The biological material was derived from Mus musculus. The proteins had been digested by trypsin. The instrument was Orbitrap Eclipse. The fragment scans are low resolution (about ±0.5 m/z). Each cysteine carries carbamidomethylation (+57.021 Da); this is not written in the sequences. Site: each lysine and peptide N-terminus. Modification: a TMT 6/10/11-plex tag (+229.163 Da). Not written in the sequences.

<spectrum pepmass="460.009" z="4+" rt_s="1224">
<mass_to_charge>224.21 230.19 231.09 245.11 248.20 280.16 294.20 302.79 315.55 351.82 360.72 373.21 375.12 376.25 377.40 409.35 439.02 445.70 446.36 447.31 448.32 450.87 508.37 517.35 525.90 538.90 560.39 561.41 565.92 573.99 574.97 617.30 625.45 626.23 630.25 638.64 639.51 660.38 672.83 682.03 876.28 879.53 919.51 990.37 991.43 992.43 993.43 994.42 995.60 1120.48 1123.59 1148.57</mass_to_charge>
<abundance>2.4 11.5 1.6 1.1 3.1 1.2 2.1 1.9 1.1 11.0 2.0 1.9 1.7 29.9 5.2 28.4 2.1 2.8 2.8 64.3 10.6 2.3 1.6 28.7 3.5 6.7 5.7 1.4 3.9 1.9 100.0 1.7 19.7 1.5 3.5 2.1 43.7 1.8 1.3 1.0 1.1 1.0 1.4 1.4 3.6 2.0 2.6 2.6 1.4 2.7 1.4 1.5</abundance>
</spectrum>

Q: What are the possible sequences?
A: KDDTDDEIAK [confident]

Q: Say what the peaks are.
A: [(574.97, "b6²⁺"), (447.31, "y2"), (639.51, "b7²⁺"), (376.25, "y1"), (517.35, "b5²⁺"), (409.35, "b3²⁺"), (625.45, "y9²⁺"), (351.82, "b2²⁺"), (448.32, "y2 isotope"), (560.39, "y3"), (377.40, "y1 isotope"), (565.92, "b6-H2O²⁺"), (630.25, "b7-H2O²⁺"), (224.21, "y2²⁺"), (294.20, "b1²⁺"), (561.41, "y3 isotope")]

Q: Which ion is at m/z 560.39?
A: m/z: 560.39 | Ion: y3 | Description: the last 3 residues (IAK), charge 1+